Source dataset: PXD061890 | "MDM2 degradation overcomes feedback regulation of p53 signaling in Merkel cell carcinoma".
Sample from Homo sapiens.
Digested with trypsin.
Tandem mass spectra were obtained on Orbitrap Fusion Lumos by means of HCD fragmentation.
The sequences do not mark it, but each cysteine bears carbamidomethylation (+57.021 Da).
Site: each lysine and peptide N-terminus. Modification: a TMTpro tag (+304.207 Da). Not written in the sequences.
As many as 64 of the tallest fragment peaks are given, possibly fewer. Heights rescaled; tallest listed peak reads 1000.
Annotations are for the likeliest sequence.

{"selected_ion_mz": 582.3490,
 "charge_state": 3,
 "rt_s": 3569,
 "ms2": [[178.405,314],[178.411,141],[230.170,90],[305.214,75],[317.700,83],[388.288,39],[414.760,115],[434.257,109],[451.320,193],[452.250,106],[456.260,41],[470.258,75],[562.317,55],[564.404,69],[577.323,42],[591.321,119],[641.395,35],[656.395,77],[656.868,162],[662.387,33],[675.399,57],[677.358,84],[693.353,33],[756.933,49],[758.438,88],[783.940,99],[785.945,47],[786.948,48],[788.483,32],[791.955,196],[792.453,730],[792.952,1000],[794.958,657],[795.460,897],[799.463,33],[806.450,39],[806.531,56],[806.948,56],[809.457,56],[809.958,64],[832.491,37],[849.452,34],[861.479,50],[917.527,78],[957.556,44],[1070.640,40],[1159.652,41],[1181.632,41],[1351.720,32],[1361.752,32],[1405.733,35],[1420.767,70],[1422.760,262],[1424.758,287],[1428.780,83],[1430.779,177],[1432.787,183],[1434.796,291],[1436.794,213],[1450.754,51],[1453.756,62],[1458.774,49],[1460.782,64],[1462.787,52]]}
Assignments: y1 +K (451.320) | y2 +L (564.404) | y4^2 +LE[Cation:Na] (414.760) | y5 +E (957.556) | y6 +I (1070.640) | y8^2 +QI (656.395) | b1 +E (434.257) | b2 +Q (562.317) | b3 +I (675.399) | b4 +I (788.483) | b5 +E (917.527) | b7 +LE[Cation:Na] (1181.632) | whole tag (305.214)
Potential peptides:
* EQIIELELK with a sodium ion in place of a proton (+21.982 Da) (unlocalised) (low)